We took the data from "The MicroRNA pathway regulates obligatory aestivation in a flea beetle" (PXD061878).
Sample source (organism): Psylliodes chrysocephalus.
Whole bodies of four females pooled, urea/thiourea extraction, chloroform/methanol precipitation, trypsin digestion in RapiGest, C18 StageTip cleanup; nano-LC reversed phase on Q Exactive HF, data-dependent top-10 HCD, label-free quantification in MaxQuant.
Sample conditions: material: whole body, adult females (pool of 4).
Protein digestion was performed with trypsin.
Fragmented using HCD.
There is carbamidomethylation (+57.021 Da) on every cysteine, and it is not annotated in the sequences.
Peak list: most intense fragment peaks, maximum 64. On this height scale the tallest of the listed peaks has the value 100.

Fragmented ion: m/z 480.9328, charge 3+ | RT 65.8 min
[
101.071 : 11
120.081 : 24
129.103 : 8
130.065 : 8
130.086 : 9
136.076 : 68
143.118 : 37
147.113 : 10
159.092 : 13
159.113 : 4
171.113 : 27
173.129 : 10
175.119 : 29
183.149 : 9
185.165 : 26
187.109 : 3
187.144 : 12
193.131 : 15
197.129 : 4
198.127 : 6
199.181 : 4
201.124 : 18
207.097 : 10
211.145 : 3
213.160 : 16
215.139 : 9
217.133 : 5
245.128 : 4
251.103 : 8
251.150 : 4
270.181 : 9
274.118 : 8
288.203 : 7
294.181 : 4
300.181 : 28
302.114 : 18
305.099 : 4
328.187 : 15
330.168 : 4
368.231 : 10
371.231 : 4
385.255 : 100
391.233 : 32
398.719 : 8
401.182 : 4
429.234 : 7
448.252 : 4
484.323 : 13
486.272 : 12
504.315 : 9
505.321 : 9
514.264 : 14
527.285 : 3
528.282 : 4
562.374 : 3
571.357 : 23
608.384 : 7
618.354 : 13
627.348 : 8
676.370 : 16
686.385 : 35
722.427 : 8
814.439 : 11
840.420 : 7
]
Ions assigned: 175.119: y1 | 288.203: y2 | 385.255: y3 | 193.131: y3^2+ | 484.323: y4 | 571.357: y5 | 686.385: y6 | 814.439: y7 | 213.160: b2 | 328.187: b3 | 514.264: b4 | 627.348: b5 | 368.231: y3-NH3 | 398.719: y7-H2O^2+ | 185.165: a2 | 486.272: a4 | 401.182: int VDW | 101.071: imm. Q | 159.092: imm. W
ID: IVDWLQDSVPLR
P(correct): 99%
PTMs: none
Formula: C66H105N17O19
Theoretical neutral mass: 1439.7773 Da
Matched intensity: 42%
Cleavages seen: 10 of 11
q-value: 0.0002
Organism: Psylliodes chrysocephalus
Precursor neutral mass: 1439.777 Da
Residues the ladder does not order: I1-V2